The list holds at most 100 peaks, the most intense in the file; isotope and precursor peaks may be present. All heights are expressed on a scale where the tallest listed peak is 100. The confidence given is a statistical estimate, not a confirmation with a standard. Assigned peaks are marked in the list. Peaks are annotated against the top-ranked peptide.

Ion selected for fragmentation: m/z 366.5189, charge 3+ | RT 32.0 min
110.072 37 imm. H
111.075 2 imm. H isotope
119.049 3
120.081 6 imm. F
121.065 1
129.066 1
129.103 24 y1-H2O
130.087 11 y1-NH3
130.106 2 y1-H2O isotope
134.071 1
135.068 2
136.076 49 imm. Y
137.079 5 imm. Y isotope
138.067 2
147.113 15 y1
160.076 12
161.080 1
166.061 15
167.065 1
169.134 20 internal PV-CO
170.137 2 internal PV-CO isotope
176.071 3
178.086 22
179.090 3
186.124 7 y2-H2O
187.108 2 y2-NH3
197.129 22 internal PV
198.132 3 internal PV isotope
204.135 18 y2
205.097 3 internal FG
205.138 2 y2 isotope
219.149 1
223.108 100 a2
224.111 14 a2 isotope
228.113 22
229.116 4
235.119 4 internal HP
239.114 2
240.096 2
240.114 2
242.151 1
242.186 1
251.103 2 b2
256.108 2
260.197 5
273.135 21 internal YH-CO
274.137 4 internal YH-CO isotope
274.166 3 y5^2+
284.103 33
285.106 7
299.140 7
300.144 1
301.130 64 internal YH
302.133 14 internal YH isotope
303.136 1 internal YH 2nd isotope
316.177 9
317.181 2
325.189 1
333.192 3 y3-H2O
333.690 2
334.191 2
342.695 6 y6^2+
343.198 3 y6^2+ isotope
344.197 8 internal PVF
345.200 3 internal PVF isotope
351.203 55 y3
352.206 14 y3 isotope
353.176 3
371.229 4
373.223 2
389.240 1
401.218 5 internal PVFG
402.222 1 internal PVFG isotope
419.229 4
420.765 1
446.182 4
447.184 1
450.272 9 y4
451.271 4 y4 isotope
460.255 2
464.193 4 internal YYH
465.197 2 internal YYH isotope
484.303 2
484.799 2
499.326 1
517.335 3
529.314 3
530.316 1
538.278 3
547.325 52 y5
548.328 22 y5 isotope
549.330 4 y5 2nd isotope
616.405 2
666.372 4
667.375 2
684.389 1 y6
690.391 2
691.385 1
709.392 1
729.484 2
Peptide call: SYYHPVFGK
Match confidence: 99%
Modified residues: none
Elemental formula: C54H72N12O13
Calculated monoisotopic mass: 1096.5342 Da
Mass error: +0.6 ppm
Measured neutral mass: 1096.535 Da
Residues whose order the peaks leave open: S1-Y2

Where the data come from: The sample originates from Homo sapiens. Precursor fragmentation: HCD.